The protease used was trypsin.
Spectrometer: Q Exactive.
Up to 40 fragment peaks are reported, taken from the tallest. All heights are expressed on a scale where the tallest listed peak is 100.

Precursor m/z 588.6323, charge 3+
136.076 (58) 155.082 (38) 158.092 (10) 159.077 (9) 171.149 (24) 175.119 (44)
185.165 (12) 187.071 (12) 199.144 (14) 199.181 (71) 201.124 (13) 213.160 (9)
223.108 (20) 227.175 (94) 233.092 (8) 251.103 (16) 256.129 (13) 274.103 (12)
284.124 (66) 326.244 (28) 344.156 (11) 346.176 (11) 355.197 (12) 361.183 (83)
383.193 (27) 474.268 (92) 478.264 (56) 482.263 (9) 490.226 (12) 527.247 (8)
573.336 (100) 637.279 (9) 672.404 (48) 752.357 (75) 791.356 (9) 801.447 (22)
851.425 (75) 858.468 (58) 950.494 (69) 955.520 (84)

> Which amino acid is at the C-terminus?
R = arginine.

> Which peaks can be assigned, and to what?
{"175.119": "y1 +R", "361.183": "y3 +GE", "474.268": "y4 +I", "573.336": "y5 +V", "672.404": "y6 +V", "801.447": "y7 +E", "858.468": "y8 +G", "955.520": "y9 +P", "478.264": "y9++", "251.103": "b2 +YS", "637.279": "b6", "158.092": "y1-NH3", "344.156": "y3-NH3", "233.092": "b2-H2O", "346.176": "b3-H2O", "791.356": "b8-H2O", "223.108": "a2", "155.082": "int(PG)", "159.077": "int(SA)", "171.149": "int(VV-CO)", "185.165": "int(VI-CO)", "187.071": "int(AD)", "199.144": "int(VV)", "201.124": "int(SL)", "213.160": "int(VI)", "256.129": "int(TPG)", "274.103": "int(SAD)", "284.124": "int(PGE)", "383.193": "int(PGEV)", "482.263": "int(PGEVV)", "136.076": "immonium Y"}

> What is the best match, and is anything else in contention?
{"YSLSADATPGEVVIGER": "high, 99%"}
Looks chimeric with: LLVVYVEGER/2 at m/z 588.84, with b2 227.175, b3 326.244, y4 490.226, y6 752.357, y7 851.425, y8 950.494